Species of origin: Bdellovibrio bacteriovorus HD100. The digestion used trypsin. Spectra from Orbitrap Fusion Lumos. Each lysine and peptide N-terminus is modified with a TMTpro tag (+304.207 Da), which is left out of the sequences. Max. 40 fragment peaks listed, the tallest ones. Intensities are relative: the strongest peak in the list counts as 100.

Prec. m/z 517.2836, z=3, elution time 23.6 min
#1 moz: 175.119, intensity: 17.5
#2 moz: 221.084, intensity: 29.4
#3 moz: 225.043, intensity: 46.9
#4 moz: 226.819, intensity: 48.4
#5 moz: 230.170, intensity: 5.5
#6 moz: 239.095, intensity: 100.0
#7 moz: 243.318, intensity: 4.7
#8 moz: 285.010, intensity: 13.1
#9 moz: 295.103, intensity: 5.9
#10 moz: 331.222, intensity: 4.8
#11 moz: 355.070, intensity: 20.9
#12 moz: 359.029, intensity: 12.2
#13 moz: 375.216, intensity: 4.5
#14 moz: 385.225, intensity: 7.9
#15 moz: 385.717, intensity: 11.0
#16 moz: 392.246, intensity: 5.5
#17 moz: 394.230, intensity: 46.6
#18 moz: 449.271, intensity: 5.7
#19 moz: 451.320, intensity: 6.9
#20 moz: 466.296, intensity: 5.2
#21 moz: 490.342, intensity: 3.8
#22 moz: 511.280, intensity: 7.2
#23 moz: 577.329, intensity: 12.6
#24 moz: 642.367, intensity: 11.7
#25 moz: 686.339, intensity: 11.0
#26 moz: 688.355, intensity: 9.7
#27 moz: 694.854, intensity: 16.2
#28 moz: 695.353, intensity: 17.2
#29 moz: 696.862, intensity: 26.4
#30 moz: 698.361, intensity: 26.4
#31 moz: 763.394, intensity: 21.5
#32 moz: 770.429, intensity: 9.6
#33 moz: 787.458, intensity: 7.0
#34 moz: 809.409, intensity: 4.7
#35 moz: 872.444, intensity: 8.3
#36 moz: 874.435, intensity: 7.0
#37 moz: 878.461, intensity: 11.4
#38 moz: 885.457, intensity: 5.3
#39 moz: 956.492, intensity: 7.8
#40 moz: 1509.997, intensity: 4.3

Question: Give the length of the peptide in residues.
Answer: It contains 11 residues.

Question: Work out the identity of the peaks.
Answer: 175.12 = y1, 331.22 = y2, 385.23 = y6-H2O++, 385.72 = y6-NH3++, 392.25 = b1, 394.23 = y6++, 449.27 = b2, 511.28 = precursor-H2O+++, 577.33 = b3, 642.37 = y5-NH3, 763.39 = b5, 770.43 = y6-NH3, 787.46 = y6, 874.44 = b6-NH3, 885.46 = y7-NH3, 956.49 = y8-NH3

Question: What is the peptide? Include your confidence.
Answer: SGQADQSQIRR
Probability correct: 99%

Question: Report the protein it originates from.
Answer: Uncharacterized protein (Bd0523, Q6MQE7), residues 42 to 52.